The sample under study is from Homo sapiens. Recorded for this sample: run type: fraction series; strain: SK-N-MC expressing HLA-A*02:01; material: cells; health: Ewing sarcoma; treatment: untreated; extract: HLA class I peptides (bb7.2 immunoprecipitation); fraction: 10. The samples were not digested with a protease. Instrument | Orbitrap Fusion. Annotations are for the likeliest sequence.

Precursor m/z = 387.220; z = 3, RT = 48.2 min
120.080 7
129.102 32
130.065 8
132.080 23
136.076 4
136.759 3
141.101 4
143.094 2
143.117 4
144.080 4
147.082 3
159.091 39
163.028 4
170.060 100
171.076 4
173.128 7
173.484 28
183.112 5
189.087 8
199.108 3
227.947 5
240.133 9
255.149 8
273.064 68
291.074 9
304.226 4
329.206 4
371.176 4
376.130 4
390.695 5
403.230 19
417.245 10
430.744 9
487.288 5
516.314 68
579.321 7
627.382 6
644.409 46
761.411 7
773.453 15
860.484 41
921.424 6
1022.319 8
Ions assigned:
403.230	y3 +REV
516.314	y4 +L
644.409	y5 +K
773.453	y6 +E
860.484	y7 +S
430.744	y7²⁺
487.288	y8²⁺ +L
627.382	y5-NH3
159.091	W immonium
Ranking:
1. WLSEKLREV 99%
Modified residues: none
Explained intensity: 38%
Bonds covered: 6 of 8
Neutral mass: 1158.638 Da
Residues whose order the peaks leave open: R7-V9